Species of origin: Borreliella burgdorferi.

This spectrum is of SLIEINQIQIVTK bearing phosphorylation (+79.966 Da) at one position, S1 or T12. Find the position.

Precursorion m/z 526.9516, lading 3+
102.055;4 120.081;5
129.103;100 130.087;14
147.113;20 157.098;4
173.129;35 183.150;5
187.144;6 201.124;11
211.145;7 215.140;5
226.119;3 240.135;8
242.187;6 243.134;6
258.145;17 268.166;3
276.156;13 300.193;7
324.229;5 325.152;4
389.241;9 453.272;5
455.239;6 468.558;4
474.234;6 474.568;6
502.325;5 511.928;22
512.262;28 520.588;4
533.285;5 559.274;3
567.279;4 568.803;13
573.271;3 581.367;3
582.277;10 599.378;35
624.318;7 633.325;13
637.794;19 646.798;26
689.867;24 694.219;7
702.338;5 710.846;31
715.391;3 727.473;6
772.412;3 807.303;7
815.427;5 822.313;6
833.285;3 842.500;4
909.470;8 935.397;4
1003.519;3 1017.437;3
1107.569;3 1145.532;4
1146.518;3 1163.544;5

y8²⁺ at 512.262, y10²⁺ at 633.325 and y11²⁺ at 689.867 can be matched with the modification on T12, but not with it on S1. It is on T12, making the peptide SLIEINQIQIVT[+79.9663]K.

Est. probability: 0.99
Peak annotations:
129.103  y1-H2O
173.129  a2
512.262  y8²⁺
689.867  y11²⁺
147.113  y1
130.087  y1-NH3
633.325  y10²⁺
568.803  y9²⁺
201.124  b2
909.470  y7
624.318  y10-H2O²⁺
455.239  y7²⁺
102.055  Imm-E